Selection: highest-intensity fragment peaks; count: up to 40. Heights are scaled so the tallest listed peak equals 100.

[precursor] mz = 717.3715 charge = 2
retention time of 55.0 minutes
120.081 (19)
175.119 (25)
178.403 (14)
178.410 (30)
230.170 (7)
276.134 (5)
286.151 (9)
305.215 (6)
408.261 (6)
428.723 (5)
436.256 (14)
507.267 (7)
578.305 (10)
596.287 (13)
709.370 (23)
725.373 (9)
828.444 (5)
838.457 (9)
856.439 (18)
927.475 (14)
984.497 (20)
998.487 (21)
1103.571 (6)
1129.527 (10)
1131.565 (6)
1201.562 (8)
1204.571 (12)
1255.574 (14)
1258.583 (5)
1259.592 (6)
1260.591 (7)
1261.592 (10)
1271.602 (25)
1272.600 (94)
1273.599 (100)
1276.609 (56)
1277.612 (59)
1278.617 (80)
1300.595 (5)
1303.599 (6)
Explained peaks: y1 +R 175.119, y4 +GFQ 507.267, y5 +A 578.305, y6 +F 725.373, y7 +L 838.457, y8 +C(cam) 998.487, b1 +(tmtpro)-M 436.256, b2 +C(cam) 596.287, b3 +L 709.370, b4 +F 856.439, b5 +A 927.475, b6 +G 984.497, b7 +F 1131.565, y2-NH3 286.151, a1 408.261, a4 828.444, a7 1103.571, internal-FAG 276.134, imm. F 120.081, whole tag 305.215
Leading candidate: (tmtpro)-MC(cam)LFAGFQR
Probability correct: 99%
Competing matches: none close
PTMs: a TMTpro tag on the N-terminus and carbamidomethylation on C2; Error: +0.3 ppm; Protein match: Heterogeneous nuclear ribonucleoprotein U (HNRNPU, Q00839); Neutral mass: 1432.728 Da; Residues whose order the peaks leave open: none

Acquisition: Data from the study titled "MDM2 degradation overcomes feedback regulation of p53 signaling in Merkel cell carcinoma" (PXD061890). Sample source (organism): Homo sapiens. The enzyme used for digestion was trypsin. The instrument was Orbitrap Fusion Lumos, and the fragmentation method was HCD.